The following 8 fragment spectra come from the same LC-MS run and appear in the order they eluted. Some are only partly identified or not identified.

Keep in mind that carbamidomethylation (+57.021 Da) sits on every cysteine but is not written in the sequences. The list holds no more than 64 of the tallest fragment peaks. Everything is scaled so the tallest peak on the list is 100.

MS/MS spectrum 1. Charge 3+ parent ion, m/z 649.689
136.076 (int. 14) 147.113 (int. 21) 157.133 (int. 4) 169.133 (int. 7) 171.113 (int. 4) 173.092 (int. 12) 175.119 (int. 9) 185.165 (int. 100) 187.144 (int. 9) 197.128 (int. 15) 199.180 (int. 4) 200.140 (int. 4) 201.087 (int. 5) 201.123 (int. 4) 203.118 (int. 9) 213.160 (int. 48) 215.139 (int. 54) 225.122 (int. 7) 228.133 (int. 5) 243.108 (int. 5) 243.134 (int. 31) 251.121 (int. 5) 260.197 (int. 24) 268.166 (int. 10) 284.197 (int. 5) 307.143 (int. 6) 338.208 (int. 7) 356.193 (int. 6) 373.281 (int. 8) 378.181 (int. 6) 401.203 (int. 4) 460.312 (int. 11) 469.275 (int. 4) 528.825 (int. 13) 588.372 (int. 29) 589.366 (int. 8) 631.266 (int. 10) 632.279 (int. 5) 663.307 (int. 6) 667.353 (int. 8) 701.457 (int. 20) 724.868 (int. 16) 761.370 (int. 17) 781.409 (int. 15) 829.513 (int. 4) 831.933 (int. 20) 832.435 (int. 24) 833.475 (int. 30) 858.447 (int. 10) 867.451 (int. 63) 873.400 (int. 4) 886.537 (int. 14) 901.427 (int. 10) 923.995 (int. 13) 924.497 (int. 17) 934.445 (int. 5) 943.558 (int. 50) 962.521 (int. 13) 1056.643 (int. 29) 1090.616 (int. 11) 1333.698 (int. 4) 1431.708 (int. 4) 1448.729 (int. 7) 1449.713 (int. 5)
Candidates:
#1 VLATIDNEKEPFESLLK at M+1	99%
Mods: none
Theoretical neutral mass: 1945.0408 Da
Share of listed intensity explained: 60%
From protein: Inter-alpha-trypsin inhibitor heavy chain H4-like (PSYICH_LOCUS14615, A0A9P0D959)
Order not fixed by the main ion series: N7-E8, P11-E13
Matched peaks: y1 = 147.113; y2 = 260.197; y3 = 373.281; y3^2 = 187.144; y4 = 460.312; y7 = 833.475; y8 = 962.521; y9 = 1090.616; y11 = 1333.698; y11^2 = 667.353; y12 = 1448.729; y12^2 = 724.868; y13^2 = 781.409; y14^2 = 831.933; y15^2 = 867.451; y16^2 = 923.995; b2 = 213.160; b3 = 284.197; y12-17 = 1431.708; y15-18^2 = 858.447; a2 = 185.165; int. AT = 173.092; int. TI-18 = 197.128; int. SL = 201.123; int. TI = 215.139; int. ATID = 401.203; y14^2 isotope = 832.435; y16^2 isotope = 924.497

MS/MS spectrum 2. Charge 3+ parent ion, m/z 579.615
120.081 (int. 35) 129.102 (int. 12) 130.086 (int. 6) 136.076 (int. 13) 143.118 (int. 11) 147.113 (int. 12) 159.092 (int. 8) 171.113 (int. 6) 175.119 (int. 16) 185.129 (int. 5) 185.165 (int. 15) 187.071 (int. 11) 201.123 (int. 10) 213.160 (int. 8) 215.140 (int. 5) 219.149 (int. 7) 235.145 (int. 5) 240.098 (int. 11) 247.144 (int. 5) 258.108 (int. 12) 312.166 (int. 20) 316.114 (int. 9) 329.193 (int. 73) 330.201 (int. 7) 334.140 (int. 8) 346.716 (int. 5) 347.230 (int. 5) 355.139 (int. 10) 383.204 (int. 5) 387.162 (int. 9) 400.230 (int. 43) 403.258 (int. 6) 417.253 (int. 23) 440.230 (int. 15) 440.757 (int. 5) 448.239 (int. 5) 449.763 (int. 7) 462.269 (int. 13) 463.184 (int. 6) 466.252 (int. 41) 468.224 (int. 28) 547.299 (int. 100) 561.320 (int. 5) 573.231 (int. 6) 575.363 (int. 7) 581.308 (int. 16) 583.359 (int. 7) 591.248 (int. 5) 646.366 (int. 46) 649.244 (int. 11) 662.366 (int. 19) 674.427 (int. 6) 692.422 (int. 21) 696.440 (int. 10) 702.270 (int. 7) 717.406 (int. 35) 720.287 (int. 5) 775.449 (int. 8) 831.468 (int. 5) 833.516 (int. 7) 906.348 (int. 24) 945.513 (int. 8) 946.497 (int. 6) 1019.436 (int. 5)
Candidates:
#1 EQFGEEADIAVFAPGR at M+1	99%
Mods: none
Theoretical neutral mass: 1734.8213 Da
Share of listed intensity explained: 58%
From protein: Galactokinase (PSYICH_LOCUS10399, A0A9P0GC15)
Order not fixed by the main ion series: E1-Q2, F3-E5, P14-G15
Matched peaks: y1 = 175.119; y3 = 329.193; y4 = 400.230; y5 = 547.299; y6 = 646.366; y7 = 717.406; y9 = 945.513; b2 = 258.108; b5 = 591.248; b6 = 720.287; b8 = 906.348; b9 = 1019.436; y3-17 = 312.166; y4-17 = 383.204; b2-18 = 240.098; b3-18 = 387.162; b5-18 = 573.231; b6-18 = 702.270; int. AV-28 = 143.118; int. AV = 171.113; int. IA = 185.129; int. GE = 187.071; int. VF-28 = 219.149; int. VF = 247.144; int. GEE = 316.114; int. FGE = 334.140; int. FGEE = 463.184; immonium F = 120.081

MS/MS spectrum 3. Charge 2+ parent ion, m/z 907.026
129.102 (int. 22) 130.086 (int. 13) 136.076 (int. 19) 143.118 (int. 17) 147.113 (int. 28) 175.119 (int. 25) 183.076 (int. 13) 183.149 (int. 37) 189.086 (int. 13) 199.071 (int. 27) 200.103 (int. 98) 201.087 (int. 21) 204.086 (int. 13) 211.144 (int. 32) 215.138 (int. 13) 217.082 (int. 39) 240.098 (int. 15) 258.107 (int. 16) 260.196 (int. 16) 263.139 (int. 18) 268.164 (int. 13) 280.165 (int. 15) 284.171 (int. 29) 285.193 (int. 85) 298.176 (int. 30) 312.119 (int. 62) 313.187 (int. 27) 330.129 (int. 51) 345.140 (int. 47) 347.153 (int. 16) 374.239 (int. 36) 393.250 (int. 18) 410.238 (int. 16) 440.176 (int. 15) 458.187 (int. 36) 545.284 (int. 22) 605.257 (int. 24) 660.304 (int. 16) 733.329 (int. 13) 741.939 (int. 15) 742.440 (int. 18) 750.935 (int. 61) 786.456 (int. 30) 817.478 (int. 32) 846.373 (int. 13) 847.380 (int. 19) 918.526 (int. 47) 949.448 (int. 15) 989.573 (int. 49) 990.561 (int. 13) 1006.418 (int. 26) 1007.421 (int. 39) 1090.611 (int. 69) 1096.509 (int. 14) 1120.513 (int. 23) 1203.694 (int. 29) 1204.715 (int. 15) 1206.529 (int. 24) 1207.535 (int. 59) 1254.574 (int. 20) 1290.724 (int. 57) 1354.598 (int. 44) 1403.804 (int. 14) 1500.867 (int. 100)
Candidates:
#1 AAGLPLSLTATGTTAINIK	99%
Mods: none
Theoretical neutral mass: 1812.0357 Da
Share of listed intensity explained: 43%
From protein: Vitellogenin domain-containing protein (PSYICH_LOCUS4632, A0A9P0G871)
Order not fixed by the main ion series: A1-G3, T9-A10, G12-I16
Matched peaks: y1 = 147.113; y2 = 260.196; y3 = 374.239; y8 = 817.478; y9 = 918.526; y11 = 1090.611; y12 = 1203.694; y13 = 1290.724; y14 = 1403.804; y15 = 1500.867; y15^2 = 750.935; b3 = 200.103; b4 = 313.187; b5 = 410.238; y1-18 = 129.102; y1-17 = 130.086; y7-18 = 742.440; a4 = 285.193; int. GLP = 268.164; int. PLS-18 = 280.165; int. PLS = 298.176

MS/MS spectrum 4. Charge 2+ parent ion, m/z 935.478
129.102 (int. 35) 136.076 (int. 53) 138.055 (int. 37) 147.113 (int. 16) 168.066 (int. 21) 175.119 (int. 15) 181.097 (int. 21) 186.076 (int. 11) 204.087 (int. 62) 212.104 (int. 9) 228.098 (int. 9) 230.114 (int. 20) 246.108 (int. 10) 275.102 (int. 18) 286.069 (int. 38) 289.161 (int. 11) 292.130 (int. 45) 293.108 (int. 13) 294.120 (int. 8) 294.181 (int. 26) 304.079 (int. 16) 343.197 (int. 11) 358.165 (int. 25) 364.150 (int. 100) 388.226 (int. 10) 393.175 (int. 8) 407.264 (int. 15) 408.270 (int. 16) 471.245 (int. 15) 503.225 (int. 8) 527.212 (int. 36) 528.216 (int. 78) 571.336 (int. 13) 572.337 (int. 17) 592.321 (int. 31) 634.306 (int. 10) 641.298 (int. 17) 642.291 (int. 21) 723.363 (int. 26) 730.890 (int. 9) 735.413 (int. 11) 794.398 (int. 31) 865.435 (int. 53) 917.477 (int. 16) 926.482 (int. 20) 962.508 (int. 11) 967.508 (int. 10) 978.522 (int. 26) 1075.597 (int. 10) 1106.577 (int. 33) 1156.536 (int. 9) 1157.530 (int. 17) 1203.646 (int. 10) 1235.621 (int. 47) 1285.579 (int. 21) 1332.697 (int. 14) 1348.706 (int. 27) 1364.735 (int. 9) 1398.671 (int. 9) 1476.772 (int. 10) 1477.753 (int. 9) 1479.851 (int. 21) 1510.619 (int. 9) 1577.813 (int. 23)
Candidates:
#1 YQTQLEQLAAMGFVNR at M+1	90%
Mods: none
Theoretical neutral mass: 1867.9251 Da
Share of listed intensity explained: 34%
From protein: Ubiquilin-like protein (PSYICH_LOCUS4420, A0A9P0GA81)
Order not fixed by the main ion series: Y1-Q2, G12-V14
Matched peaks: y1 = 175.119; y2 = 289.161; y5 = 592.321; y6 = 723.363; y7 = 794.398; y8 = 865.435; y9 = 978.522; y10 = 1106.577; y11 = 1235.621; y12 = 1348.706; y13 = 1476.772; y14 = 1577.813; b2 = 292.130; b3 = 393.175; b2-17 = 275.102; b4-18 = 503.225; int. TQL = 343.197; immonium Y = 136.076

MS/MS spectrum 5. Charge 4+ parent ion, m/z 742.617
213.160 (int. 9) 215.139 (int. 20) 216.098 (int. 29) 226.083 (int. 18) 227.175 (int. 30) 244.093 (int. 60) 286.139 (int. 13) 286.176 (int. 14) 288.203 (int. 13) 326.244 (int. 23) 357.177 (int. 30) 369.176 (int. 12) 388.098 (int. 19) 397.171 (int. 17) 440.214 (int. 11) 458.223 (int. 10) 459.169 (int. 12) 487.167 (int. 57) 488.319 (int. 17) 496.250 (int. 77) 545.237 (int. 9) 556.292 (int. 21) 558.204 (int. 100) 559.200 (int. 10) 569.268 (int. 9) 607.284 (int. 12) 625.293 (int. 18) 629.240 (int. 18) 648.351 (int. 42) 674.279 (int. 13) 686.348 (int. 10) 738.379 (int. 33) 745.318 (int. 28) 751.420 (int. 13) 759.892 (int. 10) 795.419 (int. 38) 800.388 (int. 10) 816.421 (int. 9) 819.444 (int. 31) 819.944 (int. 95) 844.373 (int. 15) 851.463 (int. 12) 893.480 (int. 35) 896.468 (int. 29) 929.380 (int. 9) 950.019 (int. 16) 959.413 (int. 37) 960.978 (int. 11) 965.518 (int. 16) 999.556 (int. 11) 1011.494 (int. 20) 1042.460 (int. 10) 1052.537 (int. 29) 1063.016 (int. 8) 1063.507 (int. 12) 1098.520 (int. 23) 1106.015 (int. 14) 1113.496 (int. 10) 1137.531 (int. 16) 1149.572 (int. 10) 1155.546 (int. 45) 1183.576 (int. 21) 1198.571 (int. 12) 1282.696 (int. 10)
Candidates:
#1 NELTLAISASAHSGMEAVMSNLLEPHDK at M+2	90%
Mods: none
Theoretical neutral mass: 2964.4321 Da
Share of listed intensity explained: 29%
From protein: Alanine--glyoxylate aminotransferase (PSYICH_LOCUS15400, A0A9P0DAQ4)
Order not fixed by the main ion series: N1-E2, L5-I7, S8-V18, S20-N21, P25-K28
Matched peaks: y4 = 496.250; y5 = 625.293; y6 = 738.379; y7 = 851.463; y9 = 1052.537; y10 = 1183.576; y21^2 = 1106.015; b2 = 244.093; b3 = 357.177; b4 = 458.223; y5-18 = 607.284; b2-18 = 226.083; b4-18 = 440.214; b9-17 = 896.468; a2 = 216.098; int. TLA = 286.176

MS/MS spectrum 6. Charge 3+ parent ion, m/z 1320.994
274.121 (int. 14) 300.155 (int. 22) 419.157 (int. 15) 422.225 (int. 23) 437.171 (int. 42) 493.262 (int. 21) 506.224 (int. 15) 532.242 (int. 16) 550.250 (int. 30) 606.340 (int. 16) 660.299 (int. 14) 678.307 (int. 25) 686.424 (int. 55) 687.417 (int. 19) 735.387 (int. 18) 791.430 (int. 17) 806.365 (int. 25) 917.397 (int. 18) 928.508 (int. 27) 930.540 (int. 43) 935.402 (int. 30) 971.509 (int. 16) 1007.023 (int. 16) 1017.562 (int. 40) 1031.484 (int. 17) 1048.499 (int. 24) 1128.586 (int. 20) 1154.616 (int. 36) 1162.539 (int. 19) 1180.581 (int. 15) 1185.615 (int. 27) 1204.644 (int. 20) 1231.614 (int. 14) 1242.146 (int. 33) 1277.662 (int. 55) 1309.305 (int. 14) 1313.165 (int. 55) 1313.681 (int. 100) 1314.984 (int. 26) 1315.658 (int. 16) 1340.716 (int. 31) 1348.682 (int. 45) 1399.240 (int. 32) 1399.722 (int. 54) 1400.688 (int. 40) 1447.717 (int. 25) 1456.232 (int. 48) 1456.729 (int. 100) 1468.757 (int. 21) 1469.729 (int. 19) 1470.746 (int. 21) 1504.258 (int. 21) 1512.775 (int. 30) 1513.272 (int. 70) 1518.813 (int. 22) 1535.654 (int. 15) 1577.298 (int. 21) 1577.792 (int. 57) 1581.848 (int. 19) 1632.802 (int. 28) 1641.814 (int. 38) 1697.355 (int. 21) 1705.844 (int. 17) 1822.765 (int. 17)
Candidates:
#1 SYGELQQELN[Deamidated]TAAANLNEASSSVLQSVHSPVQLASTSK at M+1	45%
#2 SYGELQQELNTAAANLNEASSSVLQSVHSPVQLASTSK at M+2	40%
From protein: Talin-2 (PSYICH_LOCUS14856, A0A9P0D632)
Matched peaks under the best match: y4 = 422.225; y5 = 493.262; y6 = 606.340; y9 = 930.540; y10 = 1017.562; y11 = 1154.616; y13 = 1340.716; y14 = 1468.757; y15 = 1581.848; y15^2 = 791.430; y19^2 = 971.509; y20^2 = 1007.023; y22^2 = 1128.586; y24^2 = 1242.146; y25^2 = 1277.662; y26^2 = 1313.165; y27^2 = 1348.682; y28^2 = 1399.240; y29^2 = 1456.729; y30^2 = 1513.272; y31^2 = 1577.792; y32^2 = 1641.814; y33^2 = 1705.844; b4 = 437.171; b5 = 550.250; b6 = 678.307; b7 = 806.365; b8 = 935.402; b9 = 1048.499; y29-18^2 = 1447.717; y30-18^2 = 1504.258; y32-18^2 = 1632.802; y33-17^2 = 1697.355; b4-18 = 419.157; b5-18 = 532.242; b6-18 = 660.299; b8-18 = 917.397; b9-17 = 1031.484; prec-17^3 = 1314.984; int. GEL = 300.155

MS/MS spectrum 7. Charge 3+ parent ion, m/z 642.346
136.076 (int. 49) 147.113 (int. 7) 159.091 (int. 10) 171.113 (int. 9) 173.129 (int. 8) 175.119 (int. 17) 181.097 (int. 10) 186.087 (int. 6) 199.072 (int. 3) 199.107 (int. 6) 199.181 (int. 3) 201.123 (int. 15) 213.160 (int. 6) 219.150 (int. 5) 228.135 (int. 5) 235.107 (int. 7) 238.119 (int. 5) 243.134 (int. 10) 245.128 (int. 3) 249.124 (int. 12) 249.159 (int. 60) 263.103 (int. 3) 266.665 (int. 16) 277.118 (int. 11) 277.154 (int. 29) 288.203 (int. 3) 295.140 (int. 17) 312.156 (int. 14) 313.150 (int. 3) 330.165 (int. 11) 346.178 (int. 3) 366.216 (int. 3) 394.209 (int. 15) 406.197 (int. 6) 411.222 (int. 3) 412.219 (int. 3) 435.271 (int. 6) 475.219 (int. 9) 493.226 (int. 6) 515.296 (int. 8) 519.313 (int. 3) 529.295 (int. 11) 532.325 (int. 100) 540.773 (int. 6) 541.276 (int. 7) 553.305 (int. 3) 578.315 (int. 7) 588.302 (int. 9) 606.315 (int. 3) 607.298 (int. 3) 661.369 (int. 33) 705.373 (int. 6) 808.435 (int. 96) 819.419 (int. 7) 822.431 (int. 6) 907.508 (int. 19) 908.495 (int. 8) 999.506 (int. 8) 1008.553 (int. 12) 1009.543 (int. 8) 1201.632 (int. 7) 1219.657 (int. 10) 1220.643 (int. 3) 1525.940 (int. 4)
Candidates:
#1 YLESIVGGPTVFEPFLR at M+1	99%
Mods: none
Theoretical neutral mass: 1923.0142 Da
Share of listed intensity explained: 80%
From protein: Peptidase M1 leukotriene A4 hydrolase/aminopeptidase C-terminal domain-containing protein (PSYICH_LOCUS8474, A0A9P0GG77)
Order not fixed by the main ion series: Y1-L2
Matched peaks: y1 = 175.119; y2 = 288.203; y3 = 435.271; y4 = 532.325; y4^2 = 266.665; y5 = 661.369; y6 = 808.435; y7 = 907.508; y8 = 1008.553; y9^2 = 553.305; y11 = 1219.657; b2 = 277.154; b3 = 406.197; b4 = 493.226; b5 = 606.315; b6 = 705.373; b8 = 819.419; y4-17 = 515.296; y11-18 = 1201.632; b4-18 = 475.219; b5-18 = 588.302; b10-18 = 999.506; a2 = 249.159; a5 = 578.315; int. PT-28 = 171.113; int. SI-28 = 173.129; int. PT-18 = 181.097; int. PT = 199.107; int. SI = 201.123; int. IV = 213.160; int. LE = 243.134; int. PF = 245.128; int. FE-28 = 249.124; int. FE = 277.118; int. LES-18 = 312.156; int. GGPT = 313.150; int. LES = 330.165; immonium Y = 136.076

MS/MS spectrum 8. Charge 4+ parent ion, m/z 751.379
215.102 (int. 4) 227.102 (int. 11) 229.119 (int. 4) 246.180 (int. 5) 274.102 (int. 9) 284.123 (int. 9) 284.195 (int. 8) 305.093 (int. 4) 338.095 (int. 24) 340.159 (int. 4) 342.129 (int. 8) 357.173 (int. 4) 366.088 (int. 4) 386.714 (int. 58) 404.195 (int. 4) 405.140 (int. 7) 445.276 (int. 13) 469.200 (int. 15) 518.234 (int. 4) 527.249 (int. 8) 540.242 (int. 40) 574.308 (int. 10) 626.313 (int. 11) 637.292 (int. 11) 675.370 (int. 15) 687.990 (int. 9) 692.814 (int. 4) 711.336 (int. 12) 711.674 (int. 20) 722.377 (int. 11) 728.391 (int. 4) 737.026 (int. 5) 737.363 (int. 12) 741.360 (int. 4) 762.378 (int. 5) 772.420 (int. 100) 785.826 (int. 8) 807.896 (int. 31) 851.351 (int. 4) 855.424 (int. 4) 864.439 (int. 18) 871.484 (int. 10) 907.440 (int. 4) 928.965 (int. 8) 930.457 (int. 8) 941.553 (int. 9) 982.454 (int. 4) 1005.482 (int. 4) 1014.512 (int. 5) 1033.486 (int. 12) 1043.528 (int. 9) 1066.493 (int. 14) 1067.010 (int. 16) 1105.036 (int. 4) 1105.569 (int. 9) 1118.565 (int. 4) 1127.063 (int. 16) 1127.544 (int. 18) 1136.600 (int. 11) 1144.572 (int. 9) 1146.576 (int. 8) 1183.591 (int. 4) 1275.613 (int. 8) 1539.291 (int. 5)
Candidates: no confident match

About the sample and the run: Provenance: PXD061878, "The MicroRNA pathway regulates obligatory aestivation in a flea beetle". organism=Psylliodes chrysocephalus. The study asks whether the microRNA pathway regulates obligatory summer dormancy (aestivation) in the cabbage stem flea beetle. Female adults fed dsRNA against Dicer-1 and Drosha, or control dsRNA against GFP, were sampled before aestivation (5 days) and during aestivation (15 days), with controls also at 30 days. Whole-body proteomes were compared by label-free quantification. Conditions of this sample: material: whole body, adult females (pool of 4). Protease used: trypsin. Data were collected with HCD fragmentation on Q Exactive.